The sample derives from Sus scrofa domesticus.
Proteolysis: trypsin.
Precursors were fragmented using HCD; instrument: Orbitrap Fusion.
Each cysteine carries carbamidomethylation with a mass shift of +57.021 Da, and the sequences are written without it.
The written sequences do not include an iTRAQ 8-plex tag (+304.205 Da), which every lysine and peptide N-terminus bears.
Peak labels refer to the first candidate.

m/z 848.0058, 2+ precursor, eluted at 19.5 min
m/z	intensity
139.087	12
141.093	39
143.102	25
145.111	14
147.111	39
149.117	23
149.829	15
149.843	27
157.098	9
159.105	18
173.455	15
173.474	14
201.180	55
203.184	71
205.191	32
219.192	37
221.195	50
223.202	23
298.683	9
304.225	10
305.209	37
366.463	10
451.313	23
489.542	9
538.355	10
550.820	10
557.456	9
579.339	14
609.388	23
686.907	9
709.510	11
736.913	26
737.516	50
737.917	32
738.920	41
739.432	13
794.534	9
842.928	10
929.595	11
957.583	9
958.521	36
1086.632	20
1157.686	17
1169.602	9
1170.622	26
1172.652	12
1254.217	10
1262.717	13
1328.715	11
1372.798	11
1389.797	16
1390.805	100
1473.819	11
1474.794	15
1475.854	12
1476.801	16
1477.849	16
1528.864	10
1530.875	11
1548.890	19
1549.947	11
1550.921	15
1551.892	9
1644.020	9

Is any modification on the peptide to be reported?
No.

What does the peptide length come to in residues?
Residue count: 7.

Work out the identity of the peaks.
451.31 y1, 538.36 y2, 579.34 b5^2+, 609.39 y3, 709.51 a1, 737.52 b1, 794.53 b2, 929.60 a3, 957.58 b3, 958.52 y6, 1086.63 b4, 1157.69 b5

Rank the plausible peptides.
KGYEASK
Certainty: very high, 99%
Other contenders: nothing close

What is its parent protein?
Nebulin isoform 3 (A0A481BBQ7), residues 1587 to 1593; number of other genes with the same peptide: 32.

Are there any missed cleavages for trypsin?
1, on the C-terminal side of K1.

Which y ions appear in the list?
y1, y2, y3 and y6.